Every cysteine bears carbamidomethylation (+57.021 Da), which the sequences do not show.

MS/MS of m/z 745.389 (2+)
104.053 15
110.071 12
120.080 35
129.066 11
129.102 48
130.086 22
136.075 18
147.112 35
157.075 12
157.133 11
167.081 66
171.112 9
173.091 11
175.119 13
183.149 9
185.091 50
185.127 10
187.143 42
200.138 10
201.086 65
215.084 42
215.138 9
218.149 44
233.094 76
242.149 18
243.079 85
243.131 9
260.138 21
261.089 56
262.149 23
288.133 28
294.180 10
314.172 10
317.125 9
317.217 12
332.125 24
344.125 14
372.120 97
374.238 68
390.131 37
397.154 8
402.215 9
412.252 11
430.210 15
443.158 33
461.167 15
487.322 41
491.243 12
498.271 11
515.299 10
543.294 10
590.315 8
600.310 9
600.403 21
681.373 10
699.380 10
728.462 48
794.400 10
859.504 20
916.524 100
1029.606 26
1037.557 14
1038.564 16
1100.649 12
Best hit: EMEALGMGALLGVAK
Confidence: firm
Alternatives: none
Modified residues: none
Bonds covered: 12 of 14
Source protein: Probable cytosol aminopeptidase (pepA, A0A0K2G6Y2)
Measured neutral mass: 1488.763 Da
Peak annotations: 916.52 (y10), 372.12 (b3-H2O), 243.08 (b2-H2O), 233.09 (a2), 374.24 (y4), 201.09 (internal EA), 261.09 (b2), 129.10 (y1-H2O), 728.46 (y8), 218.15 (y2), 487.32 (y5), 390.13 (b3), 147.11 (y1), 443.16 (b4-H2O), 1029.61 (y11), 332.13 (internal MEA), 130.09 (y1-NH3), 600.40 (y6), 859.50 (y9), 242.15 (internal ALG), 461.17 (b4), 104.05 (M immonium), 1100.65 (y12), 317.22 (y3), 157.13 (internal AL-CO), 129.07 (internal GA), 173.09 (internal EA-CO), 185.13 (internal AL), 200.14 (y2-H2O), 314.17 (internal EAL), 317.13 (internal GMGA), 171.11 (internal LG)

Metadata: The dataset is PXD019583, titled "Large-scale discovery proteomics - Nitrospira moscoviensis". Sample origin: Nitrospira moscoviensis. Sample details: run type: fraction series; strain: M-1; genome: NZ_CP011801.1; material: cells; medium: NOB mineral salts medium with nitrite; setting: membrane bioreactor, steady state; extract: soluble protein fraction, high pH reversed-phase fractionated; fraction: high pH fraction 6. enzyme=trypsin. What were the spectra measured on? Q Exactive.